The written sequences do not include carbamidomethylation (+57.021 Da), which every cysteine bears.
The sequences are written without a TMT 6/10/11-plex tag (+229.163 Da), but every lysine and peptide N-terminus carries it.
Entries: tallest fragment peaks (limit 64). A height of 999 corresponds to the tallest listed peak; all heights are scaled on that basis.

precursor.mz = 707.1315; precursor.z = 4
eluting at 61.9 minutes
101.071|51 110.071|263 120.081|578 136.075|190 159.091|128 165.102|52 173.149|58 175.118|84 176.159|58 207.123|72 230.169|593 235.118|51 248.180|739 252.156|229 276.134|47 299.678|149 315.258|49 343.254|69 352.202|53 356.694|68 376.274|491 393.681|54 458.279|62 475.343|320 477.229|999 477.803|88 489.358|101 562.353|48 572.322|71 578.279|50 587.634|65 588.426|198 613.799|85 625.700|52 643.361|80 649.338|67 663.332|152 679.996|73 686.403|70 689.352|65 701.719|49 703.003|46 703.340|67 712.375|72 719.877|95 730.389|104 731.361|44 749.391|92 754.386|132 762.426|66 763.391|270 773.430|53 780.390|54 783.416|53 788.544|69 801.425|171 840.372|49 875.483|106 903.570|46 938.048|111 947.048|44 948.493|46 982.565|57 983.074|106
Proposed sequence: LDNASAFQGAVISPHYDSLLVK plus a sodium ion in place of a proton (+21.982 Da), site not determined
Chance of being right: 90%
Peak annotations: immonium Q (101.071); immonium H (110.071); immonium F (120.081); immonium Y (136.075); whole tag (230.169); a1 (315.258); b1 (343.254); y1 (376.274); b2 (458.279); y2 (475.343); b3 (572.322); y3 (588.426); b4 (643.361); b5-H2O (712.375); b5 (730.389); a6 (773.430); b6-H2O (783.416); y5 (788.544); b6 (801.425); y14²⁺ (875.483); b7 (948.493)

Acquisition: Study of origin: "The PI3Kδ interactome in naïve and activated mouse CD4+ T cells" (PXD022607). Sample: Mus musculus. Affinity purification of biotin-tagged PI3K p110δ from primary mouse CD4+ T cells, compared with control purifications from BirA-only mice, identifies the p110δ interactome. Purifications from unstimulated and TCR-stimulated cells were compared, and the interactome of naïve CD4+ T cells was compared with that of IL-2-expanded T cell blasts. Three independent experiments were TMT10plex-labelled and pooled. Sample conditions: material: CD4+ T cell blasts; extract: streptavidin affinity purification; mixed: p110δ-AviTag vs control pull-down, unstimulated vs TCR-stimulated. Protease for the digest: trypsin. Instrument: Q Exactive Plus; fragmentation: HCD.